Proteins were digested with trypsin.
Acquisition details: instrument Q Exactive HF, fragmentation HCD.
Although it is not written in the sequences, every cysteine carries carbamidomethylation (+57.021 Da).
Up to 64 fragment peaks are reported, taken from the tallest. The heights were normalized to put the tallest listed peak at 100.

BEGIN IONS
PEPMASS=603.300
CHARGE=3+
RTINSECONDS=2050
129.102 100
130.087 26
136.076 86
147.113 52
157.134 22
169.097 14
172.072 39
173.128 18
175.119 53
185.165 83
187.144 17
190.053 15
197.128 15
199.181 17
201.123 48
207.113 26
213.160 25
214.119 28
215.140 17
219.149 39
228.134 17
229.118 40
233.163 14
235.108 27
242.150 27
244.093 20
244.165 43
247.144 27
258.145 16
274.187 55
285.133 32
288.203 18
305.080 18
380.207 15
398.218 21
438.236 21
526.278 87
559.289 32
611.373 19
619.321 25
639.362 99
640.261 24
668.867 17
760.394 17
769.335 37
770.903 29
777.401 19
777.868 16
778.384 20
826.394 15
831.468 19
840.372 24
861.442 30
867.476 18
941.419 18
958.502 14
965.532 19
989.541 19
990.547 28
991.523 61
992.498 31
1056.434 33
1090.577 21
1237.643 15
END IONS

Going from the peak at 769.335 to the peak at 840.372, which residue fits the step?
The residue matching the gap of 71.037 is alanine (A), residue mass 71.037.

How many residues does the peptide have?
It has 15 residues.

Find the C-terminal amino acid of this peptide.
Lysine (K).

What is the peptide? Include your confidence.
HFLQIIDTAESDYQK (confidence 0.99)

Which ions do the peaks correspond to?
y1-H2O: 129.102
y1-NH3: 130.087
immonium Y: 136.076
y1: 147.113
y2-NH3: 258.145
b2: 285.133
b3-H2O: 380.207
b3: 398.218
y3: 438.236
b4: 526.278
b11-H2O++: 619.321
b5: 639.362
y6: 769.335
y7: 840.372
b7: 867.476
y8: 941.419
y9: 1056.434

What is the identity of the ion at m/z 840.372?
Assignment for m/z 840.372: y7, i.e. the last 7 residues (AESDYQK), charge 1+.

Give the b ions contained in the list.
b2, b3, b4, b5 and b7.

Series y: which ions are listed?
y1, y3, y6, y7, y8 and y9.

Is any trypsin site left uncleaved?
Missed cleavages: none.